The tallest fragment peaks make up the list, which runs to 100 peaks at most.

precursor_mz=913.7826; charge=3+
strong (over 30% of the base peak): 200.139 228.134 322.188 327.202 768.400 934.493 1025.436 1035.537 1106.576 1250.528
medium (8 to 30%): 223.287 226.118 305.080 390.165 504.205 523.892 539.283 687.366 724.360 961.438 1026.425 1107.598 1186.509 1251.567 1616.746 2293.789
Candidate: (+42.01)-M(+15.99)DIIQHGGDPQVGNLATPINASAFSK
Assignment confidence: good
PTMs: acetylation on the N-terminus and oxidation on M1; Molecular formula: C118H187N33O40S; Monoisotopic mass: 2738.3334 Da; Intensity explained: 73%; Bonds covered: 8 of 25; From protein: Photosystem I reaction center subunit XI (psaL, Q54753); Protein positions: 1-26; Observed mass: 2738.326 Da; Stretches of unproven order: M1-D2, I3-D9, P10-Q11, V12-L15, P18-I19, N20-A21, S22-K26
What each peak is: 200.139 = int. QV-CO | 226.118 = int. PQ | 228.134 = int. QV | 305.080 = b2 | 390.165 = a3 | 504.205 = b9-H2O++ | 539.283 = y5 | 687.366 = y14-NH3++ | 724.360 = y7 | 934.493 = y9 | 961.438 = b9-CH4SO | 1025.436 = b9 | 1035.537 = y10 | 1106.576 = y11 | 1250.528 = b11 | 1616.746 = b15-NH3

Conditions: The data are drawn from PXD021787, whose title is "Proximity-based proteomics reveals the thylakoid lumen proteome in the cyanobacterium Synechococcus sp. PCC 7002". The study's record names Synechococcus sp. and Picosynechococcus sp. PCC 7002. Conditions of this sample: strain: PCC 7002; material: cells; medium: A+ medium, 37 °C, continuous light; treatment: biotin-phenol 2.5 mM 30 min then H2O2 10 mM 1 min (APEX2 labelling); extract: streptavidin enrichment of biotinylated proteins, on-bead trypsin digest. Enzyme used for proteolysis: trypsin. Instrument used: Q Exactive HF-X. Fragments with a clear isotope pattern were recalculated as singly charged ions.